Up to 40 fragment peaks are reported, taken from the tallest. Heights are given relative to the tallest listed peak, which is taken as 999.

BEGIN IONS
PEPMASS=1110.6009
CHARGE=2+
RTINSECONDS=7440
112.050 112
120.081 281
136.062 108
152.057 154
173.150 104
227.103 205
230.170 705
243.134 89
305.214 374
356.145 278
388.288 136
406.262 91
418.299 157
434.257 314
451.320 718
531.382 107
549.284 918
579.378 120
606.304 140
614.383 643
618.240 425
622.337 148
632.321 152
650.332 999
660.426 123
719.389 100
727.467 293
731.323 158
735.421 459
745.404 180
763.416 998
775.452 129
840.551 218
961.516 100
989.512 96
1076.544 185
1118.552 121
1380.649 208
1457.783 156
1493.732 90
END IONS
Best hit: (tmtpro)-EDTLPEEFDLLYK(tmtpro)
Match confidence: 99%
Close rivals: none in contention
Molecular formula: C90[13C]14H160N16[15N]4O32 | Precursor mass error: +0.6 ppm | Explained intensity: 78% | Bonds covered: 10 of 12 | Precursor neutral mass: 2219.187 Da
Peak identities:
mz,ion
451.320,y1
614.383,y2
727.467,y3
840.551,y4
1457.783,y9
434.257,b1
549.284,b2
650.332,b3
763.416,b4
989.512,b6
1118.552,b7
1380.649,b9
1493.732,b10
632.321,b3-18
745.404,b4-18
406.262,a1
622.337,a3
735.421,a4
961.516,a6
227.103,int. PE
356.145,int. PEE
618.240,int. PEEFD
731.323,int. PEEFDL
120.081,imm. F
305.214,intact tag

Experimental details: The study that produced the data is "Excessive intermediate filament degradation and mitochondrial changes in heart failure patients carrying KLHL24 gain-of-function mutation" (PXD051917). The biological material was derived from Homo sapiens. Digestion enzyme: trypsin. Spectra were recorded on Orbitrap Exploris 480 using HCD fragmentation.